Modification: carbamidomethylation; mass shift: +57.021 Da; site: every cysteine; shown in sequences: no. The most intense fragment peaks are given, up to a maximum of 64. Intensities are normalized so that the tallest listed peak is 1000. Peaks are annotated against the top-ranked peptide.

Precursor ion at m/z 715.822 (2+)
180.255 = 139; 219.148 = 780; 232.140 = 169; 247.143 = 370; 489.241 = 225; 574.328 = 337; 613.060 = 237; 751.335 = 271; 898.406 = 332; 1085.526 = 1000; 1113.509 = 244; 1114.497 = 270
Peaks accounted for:
y7 898.406
y6 751.335
y4 489.241
y2 232.140
Peptide call: LGM(+15.99)SQFFDEQGR - 90%
Chemical formula: C61H91N17O21S; Share of listed intensity explained: 23%; Bond coverage: 4 of 11; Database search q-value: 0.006; Measured neutral mass: 1429.629 Da; Order taken from the database: L1-Q5, F7-D8, E9-Q10, G11-R12

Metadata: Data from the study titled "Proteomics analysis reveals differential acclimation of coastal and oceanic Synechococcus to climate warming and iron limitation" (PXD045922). Conditions of this sample: organism: Synechococcus sp; material: cells; medium: Aquil synthetic seawater. The proteins underwent trypsin digestion. For these measurements the instrument was Q Exactive.